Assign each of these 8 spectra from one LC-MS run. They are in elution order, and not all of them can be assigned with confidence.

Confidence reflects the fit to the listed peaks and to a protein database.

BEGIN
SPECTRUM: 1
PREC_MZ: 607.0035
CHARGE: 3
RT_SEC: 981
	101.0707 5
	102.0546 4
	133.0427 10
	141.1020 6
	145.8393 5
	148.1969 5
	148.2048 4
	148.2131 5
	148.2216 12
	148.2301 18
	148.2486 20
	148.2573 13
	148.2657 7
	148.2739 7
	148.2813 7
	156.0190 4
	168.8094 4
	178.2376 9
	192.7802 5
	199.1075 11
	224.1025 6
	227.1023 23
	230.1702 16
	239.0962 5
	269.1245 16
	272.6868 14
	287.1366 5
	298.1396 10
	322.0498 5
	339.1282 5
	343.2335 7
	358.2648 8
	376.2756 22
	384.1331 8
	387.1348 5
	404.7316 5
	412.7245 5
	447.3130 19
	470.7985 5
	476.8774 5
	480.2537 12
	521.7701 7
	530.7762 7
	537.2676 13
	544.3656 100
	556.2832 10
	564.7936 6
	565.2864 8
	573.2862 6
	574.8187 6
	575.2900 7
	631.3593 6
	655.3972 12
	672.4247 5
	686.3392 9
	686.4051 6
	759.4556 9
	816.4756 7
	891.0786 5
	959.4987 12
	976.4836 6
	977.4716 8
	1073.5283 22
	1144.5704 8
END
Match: (+229.16)-KPSGSSADTSQPAK(+229.16)
Estimated confidence: 50%
Runners-up: K(+229.16)PSGSSADTSQPAK(+229.16), 45%
Taxon: Felis catus
Assigned peaks (top candidate):
Imm-Q 101.07
cleaved tag 230.17
y3++ 272.69
b1 358.26
y1 376.28
y2 447.31
b8++ 480.25
b9-H2O++ 521.77
b9++ 530.78
y3 544.37
b10-H2O++ 565.29
y4-NH3 655.40
y4 672.42
b5 686.41
y5 759.46
b8 959.50

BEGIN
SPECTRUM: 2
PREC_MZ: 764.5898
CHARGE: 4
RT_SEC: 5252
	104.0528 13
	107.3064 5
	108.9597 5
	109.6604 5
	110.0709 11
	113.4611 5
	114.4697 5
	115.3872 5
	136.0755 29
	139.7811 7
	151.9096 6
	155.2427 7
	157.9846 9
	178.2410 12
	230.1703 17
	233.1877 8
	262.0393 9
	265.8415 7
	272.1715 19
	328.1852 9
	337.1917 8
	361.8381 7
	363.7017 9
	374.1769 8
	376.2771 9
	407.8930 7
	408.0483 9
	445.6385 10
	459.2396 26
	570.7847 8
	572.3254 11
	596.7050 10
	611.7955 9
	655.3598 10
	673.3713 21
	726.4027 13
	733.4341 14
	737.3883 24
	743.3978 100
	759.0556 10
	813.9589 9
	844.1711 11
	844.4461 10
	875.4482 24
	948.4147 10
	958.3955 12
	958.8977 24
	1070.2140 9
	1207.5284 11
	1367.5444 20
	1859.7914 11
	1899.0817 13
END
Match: (+229.16)-GGDLTAMYTPNAEHC(+57.02)QMMC(+57.02)TFHPR at M+1
Estimated confidence: 90%
Runners-up: none
Chemical formula: C125[13C]4H197N36[15N]O39S5
Bonds covered: 8 of 23
Taxon: Felis catus
Residues whose order the peaks leave open: G1-D3, A6-M7, Y8-T9, P10-H14, C15-M17, M18-H22, P23-R24
Assigned peaks:
Imm-M 104.05
Imm-H 110.07
Imm-Y 136.08
cleaved tag 230.17
y2 272.17
b3 459.24
b4 572.33
b5-H2O 655.36
b5 673.37
b6-H2O 726.40
b7 875.45
y7 948.41
y15++ 958.40
y15++ isotope 958.90
y10 1367.54

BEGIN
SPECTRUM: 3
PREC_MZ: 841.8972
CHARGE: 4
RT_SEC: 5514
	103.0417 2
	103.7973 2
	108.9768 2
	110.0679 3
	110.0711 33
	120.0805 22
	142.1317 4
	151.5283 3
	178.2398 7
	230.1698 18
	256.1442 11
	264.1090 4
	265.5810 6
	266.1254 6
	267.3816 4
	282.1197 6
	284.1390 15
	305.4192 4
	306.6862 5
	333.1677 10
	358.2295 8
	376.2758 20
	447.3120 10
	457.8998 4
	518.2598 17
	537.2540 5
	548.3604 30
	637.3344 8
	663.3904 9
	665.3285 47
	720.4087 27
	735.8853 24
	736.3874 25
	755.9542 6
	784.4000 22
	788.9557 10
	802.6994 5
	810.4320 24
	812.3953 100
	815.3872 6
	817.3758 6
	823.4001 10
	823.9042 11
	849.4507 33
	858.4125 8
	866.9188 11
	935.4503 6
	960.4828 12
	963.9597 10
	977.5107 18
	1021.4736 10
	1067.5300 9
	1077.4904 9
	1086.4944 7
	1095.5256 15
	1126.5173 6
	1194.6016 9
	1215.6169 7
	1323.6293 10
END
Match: (+229.16)-QC(+57.02)FFPWVEN(+0.98)GHSASSGQTHQEGDTAK(+229.16)
Estimated confidence: 90%
Runners-up: none
Chemical formula: C140[13C]8H216N38[15N]2O48S
Mass error: -0.7 ppm
Bonds covered: 19 of 25
Taxon: Felis catus
Residues whose order the peaks leave open: P5-W6, A13-Q17, T18-H19
Assigned peaks:
Imm-H 110.07
Imm-F 120.08
cleaved tag 230.17
int(PW-CO) 256.14
int(GHS-H2O) 264.11
int(HQ) 266.13
int(GHS) 282.12
int(PW) 284.14
b1 358.23
y1 376.28
y2 447.31
b2 518.26
y3 548.36
a3 637.33
y4 663.39
b3 665.33
y5 720.41
a4 784.40
b4 812.40
y14++ 823.40
y14++ isotope 823.90
y6 849.45
y15-NH3++ 858.41
y15++ 866.92
y16++ 935.45
y7-NH3 960.48
y17++ 963.96
y7 977.51
y18++ 1021.47
a6 1067.53
y19-NH3++ 1077.49
b6 1095.53
y20-H2O++ 1126.52
b7 1194.60
y9 1215.62
b8 1323.63

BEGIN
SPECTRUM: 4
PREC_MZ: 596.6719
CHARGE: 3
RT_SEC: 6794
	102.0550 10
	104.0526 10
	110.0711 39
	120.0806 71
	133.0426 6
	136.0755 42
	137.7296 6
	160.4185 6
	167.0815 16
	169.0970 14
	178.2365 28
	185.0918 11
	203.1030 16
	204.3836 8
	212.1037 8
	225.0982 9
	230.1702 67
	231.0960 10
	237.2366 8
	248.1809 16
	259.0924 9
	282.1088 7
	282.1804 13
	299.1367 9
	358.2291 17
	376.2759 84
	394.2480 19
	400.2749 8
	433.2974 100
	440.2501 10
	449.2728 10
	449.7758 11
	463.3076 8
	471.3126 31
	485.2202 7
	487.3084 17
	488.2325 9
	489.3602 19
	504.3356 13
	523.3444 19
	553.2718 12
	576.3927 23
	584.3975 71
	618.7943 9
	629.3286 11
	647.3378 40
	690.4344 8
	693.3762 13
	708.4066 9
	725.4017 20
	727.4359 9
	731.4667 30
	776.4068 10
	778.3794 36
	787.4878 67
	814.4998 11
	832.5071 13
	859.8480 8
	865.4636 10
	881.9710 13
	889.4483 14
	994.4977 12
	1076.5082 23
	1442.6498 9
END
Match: (+229.16)-QLIFTTEEYGK(+229.16) at M+1
Estimated confidence: 99%
Runners-up: none
Chemical formula: C77[13C]8H133N15[15N]2O24
Bonds covered: 8 of 10
Taxon: Felis catus
Residues whose order the peaks leave open: T6-E7, E8-Y9
Assigned peaks:
Imm-E 102.06
Imm-F 120.08
Imm-Y 136.08
cleaved tag 230.17
b1 358.23
y1 376.28
y2 433.30
b2 471.31
b3 584.40
y4 725.40
b4 731.47
b5-H2O 814.50
b5 832.51

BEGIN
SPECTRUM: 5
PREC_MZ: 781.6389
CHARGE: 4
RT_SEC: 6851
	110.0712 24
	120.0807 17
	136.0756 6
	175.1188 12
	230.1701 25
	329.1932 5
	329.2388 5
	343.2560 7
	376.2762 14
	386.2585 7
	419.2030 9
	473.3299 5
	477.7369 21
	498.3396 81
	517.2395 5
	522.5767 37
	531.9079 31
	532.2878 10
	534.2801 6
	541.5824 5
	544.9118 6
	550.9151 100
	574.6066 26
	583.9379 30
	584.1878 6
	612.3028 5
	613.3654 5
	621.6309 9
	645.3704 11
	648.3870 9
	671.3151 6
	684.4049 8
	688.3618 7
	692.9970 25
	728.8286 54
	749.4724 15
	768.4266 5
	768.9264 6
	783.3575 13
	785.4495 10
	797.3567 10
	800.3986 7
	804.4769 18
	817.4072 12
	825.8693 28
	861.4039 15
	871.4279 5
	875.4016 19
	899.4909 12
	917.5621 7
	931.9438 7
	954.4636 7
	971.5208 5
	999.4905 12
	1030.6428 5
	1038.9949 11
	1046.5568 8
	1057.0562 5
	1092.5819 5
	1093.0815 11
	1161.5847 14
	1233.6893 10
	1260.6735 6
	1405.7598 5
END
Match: (+229.16)-IQGC(+57.02)EHLC(+57.02)NDHGVIVDFNTADPLIR at M+1
Estimated confidence: 99%
Runners-up: none
Chemical formula: C131[13C]4H213N38[15N]O42S2
Bonds covered: 19 of 24
Taxon: Felis catus
Residues whose order the peaks leave open: Q2-C4, C8-N9, P22-I24
Assigned peaks:
Imm-H 110.07
Imm-F 120.08
y1 175.12
cleaved tag 230.17
b1 343.26
b6++ 477.74
y4 498.34
b11+++ 531.91
b7++ 534.28
b12+++ 550.92
b13+++ 583.94
y5 613.37
b14+++ 621.63
b9++ 671.32
y6 684.40
b4 688.36
b16+++ 693.00
b10++ 728.83
y7-NH3 768.43
y7 785.45
b11++ 797.36
b5 817.41
b12++ 825.87
b13++ 875.40
y8 899.49
b14++ 931.94
b6 954.46
b16++ 1038.99
y9 1046.56
y10 1161.58

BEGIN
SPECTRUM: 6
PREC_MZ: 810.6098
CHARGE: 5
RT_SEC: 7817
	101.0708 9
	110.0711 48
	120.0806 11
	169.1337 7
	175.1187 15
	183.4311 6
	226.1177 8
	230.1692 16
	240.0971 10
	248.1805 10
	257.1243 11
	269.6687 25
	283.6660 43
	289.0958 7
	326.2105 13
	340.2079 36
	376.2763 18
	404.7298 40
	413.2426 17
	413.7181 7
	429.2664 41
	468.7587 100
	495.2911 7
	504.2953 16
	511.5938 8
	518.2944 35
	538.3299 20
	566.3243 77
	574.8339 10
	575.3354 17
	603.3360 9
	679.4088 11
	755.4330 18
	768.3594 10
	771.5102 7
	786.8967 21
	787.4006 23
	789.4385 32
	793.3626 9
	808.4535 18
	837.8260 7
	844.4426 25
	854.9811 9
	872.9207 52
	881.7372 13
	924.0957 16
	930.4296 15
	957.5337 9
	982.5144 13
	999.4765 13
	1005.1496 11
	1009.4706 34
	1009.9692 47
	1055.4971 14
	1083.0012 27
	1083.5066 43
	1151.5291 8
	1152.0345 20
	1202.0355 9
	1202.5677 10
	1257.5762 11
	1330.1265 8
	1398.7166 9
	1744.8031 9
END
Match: (+229.16)-AQHLEQVLLQQQTHFGTN(+0.98)GDK(+229.16)C(+57.02)PSEFC(+57.02)LFR at M+1
Estimated confidence: 90%
Runners-up: none
Chemical formula: C172[13C]8H277N47[15N]2O53S2
Bonds covered: 16 of 29
Taxon: Felis catus
Residues whose order the peaks leave open: A1-Q2, L9-Q10, Q11-T13, G16-T17, G19-D20, K21-C22, P23-F29
Assigned peaks:
Imm-Q 101.07
Imm-H 110.07
Imm-F 120.08
y1 175.12
cleaved tag 230.17
int(QQ) 257.12
b3++ 283.67
b4++ 340.21
b5++ 404.73
b2 429.27
b6++ 468.76
b7++ 518.29
a3 538.33
b3 566.32
b8++ 574.83
b8++ isotope 575.34
b4 679.41
y10++ 786.90
y10++ isotope 787.40
b5 808.45
y12++ 872.92
y13++ 930.43
y23+++ 1005.15
y15++ 1009.47
y15++ isotope 1009.97
y8 1055.50
y16++ 1083.00
y16++ isotope 1083.51
y17++ 1151.53
y17++ isotope 1152.03
y19-NH3++ 1257.58
y20++ 1330.13

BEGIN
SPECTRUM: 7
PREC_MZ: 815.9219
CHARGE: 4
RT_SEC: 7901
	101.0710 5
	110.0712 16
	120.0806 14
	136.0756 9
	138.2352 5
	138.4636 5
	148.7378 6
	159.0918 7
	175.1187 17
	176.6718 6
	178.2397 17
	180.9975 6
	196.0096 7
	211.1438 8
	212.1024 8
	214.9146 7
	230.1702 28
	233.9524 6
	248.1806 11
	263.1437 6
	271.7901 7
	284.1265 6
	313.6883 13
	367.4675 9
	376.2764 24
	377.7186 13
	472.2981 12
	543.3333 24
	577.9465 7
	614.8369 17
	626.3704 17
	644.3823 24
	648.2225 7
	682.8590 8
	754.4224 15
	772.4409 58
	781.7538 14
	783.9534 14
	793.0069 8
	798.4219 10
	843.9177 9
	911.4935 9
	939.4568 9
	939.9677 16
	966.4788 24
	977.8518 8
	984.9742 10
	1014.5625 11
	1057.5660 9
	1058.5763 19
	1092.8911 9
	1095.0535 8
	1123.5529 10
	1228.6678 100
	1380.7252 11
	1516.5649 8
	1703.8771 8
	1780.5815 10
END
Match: (+229.16)-ELATQLEGTGVTC(+57.02)YAAHPGPVNSELFLR at M+1
Estimated confidence: 90%
Runners-up: none
Chemical formula: C141[13C]4H228N37[15N]O45S
Bonds covered: 9 of 27
Taxon: Felis catus
Residues whose order the peaks leave open: E1-L2, L6-E7, T9-V11, T12-H17, P18-L27
Assigned peaks:
Imm-Q 101.07
Imm-H 110.07
Imm-F 120.08
Imm-Y 136.08
y1 175.12
cleaved tag 230.17
b2 472.30
b3 543.33
y11++ 614.84
b4-H2O 626.37
b4 644.38
b5-H2O 754.42
b5 772.44
y17++ 966.48
b7 1014.56
y9-NH3 1057.57
y9-NH3 isotope 1058.58
y20++ 1095.05
y21++ 1123.55
y11 1228.67

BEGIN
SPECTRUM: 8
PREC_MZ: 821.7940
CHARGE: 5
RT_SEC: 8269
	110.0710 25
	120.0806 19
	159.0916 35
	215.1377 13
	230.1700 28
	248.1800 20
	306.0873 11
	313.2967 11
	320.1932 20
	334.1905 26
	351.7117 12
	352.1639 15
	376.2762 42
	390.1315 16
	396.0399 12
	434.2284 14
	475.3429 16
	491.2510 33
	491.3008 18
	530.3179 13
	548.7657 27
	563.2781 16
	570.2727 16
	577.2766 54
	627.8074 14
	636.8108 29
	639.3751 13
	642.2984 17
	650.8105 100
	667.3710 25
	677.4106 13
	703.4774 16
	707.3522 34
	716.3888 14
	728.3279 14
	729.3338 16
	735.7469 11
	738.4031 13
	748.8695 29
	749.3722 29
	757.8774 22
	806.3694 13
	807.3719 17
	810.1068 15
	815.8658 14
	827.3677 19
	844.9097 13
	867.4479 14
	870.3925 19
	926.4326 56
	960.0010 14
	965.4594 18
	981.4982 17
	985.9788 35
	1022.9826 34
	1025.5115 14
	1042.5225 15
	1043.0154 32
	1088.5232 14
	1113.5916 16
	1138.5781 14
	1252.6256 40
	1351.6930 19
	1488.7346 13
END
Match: (+229.16)-TQAHAENN(+0.98)GFITWNDIQAC(+57.02)VDHVNLVVQEEHER at M+1
Estimated confidence: 90%
Runners-up: none
Chemical formula: C173[13C]4H268N51[15N]O59S
Bonds covered: 19 of 32
Taxon: Felis catus
Residues whose order the peaks leave open: T1-A3, W13-D15, I16-D21, Q28-E29, E30-R33
Assigned peaks:
Imm-H 110.07
Imm-F 120.08
Imm-W 159.09
int(IT) 215.14
cleaved tag 230.17
b4++ 334.19
int(VDH) 352.16
b6++ 434.23
b7++ 491.25
b3 530.32
b8++ 548.77
y4 570.27
b9++ 577.28
a4 639.38
b10-NH3++ 642.30
b10++ 650.81
b4 667.37
b11++ 707.35
b5 738.40
b12-H2O++ 748.87
b12-NH3++ 749.37
b12++ 757.88
y6 827.37
b6 867.45
y7 926.43
b15++ 965.46
b7 981.50
y17-NH3++ 1022.98
y8 1025.51
y9 1138.58
y10 1252.63
y11 1351.69
y12 1488.73

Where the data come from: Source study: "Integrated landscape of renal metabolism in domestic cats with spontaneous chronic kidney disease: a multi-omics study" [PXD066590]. Taxon: Felis catus. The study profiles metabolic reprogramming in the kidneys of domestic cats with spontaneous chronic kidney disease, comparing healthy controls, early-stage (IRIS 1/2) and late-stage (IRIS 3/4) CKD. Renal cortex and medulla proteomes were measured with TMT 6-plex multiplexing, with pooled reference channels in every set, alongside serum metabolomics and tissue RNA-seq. Sample details: material: kidney medulla. Proteins were subjected to digestion with trypsin. Measured on Orbitrap Fusion Lumos.